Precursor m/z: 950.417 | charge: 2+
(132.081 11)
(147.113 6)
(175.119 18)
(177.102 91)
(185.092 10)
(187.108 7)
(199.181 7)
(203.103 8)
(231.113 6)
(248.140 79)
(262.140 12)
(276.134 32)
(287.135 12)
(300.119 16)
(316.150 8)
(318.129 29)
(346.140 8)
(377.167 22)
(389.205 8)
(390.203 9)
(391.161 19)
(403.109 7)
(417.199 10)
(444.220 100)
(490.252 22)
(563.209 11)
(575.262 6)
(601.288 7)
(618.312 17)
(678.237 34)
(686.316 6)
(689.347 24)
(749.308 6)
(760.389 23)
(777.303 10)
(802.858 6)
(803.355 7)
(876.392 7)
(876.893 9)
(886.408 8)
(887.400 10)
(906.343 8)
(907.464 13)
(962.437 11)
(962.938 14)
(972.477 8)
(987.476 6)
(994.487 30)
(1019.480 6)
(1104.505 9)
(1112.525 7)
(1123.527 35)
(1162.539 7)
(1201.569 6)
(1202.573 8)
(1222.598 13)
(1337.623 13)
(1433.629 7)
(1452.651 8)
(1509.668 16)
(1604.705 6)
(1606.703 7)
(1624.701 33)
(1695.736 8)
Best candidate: [Carbamidomethyl]-FADGDDVESFAAQIDDK, probability 70%
Observed mass: 1898.819 Da
Labelled peaks: {"y1": 147.11, "a1": 177.10, "a2": 248.14, "y2": 262.14, "b2": 276.13, "internal VES": 316.15, "y3": 377.17, "b3": 391.16, "internal DGDD": 403.11, "y4": 490.25, "b5": 563.21, "y5-NH3": 601.29, "y5": 618.31, "b6": 678.24, "y6": 689.35, "a7": 749.31, "y7": 760.39, "b7": 777.30, "b8": 906.34, "y9": 994.49, "y10": 1123.53, "y11": 1222.60, "y12": 1337.62, "y13": 1452.65, "y14": 1509.67, "y15": 1624.70, "y16": 1695.74}

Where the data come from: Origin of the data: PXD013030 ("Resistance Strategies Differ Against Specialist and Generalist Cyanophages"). The sample: organism: Synechococcus; treatment: cyanophage infection. Cleaved with trypsin. Spectra were acquired by HCD fragmentation; the instrument was Q Exactive.